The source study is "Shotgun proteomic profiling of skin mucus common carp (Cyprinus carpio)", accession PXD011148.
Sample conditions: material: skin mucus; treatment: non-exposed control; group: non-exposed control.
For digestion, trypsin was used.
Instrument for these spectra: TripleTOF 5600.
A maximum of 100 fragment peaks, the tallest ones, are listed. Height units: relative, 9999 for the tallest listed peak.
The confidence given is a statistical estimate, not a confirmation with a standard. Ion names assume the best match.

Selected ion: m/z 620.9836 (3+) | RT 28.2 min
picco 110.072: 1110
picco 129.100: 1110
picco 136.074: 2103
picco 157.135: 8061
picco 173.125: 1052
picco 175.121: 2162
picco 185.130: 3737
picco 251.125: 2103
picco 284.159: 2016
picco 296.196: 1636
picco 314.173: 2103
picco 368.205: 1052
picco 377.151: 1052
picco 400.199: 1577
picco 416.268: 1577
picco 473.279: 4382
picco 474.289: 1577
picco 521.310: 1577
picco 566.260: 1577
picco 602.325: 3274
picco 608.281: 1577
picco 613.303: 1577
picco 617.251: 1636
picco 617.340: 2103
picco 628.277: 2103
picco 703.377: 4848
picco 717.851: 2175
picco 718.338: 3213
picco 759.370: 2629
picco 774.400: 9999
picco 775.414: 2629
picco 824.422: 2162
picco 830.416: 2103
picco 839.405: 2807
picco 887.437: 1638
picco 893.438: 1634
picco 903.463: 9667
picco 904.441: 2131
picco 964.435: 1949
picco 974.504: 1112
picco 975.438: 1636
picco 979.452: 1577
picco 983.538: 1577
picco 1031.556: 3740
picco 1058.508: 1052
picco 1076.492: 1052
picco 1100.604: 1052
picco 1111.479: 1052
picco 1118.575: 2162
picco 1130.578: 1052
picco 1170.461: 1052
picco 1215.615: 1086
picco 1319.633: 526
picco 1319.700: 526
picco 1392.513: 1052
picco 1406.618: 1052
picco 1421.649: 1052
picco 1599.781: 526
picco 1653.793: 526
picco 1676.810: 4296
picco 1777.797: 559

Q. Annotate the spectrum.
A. y1 (175.121); y3 (416.268); y4 (473.279); y5 (602.325); y6 (703.377); y7 (774.400); y8 (903.463); y9 (1031.556); y10 (1118.575); y12 (1319.633); y13 2+ (717.851); y15 (1676.810); b2 (185.130); b3 (314.173); y11-NH3 (1215.615); a2 (157.135)

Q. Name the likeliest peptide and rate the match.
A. ALELDSNSKEATEGLQR [near certain]

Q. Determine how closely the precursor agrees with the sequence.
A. Calc. m/z 620.9814, error +3.5 ppm.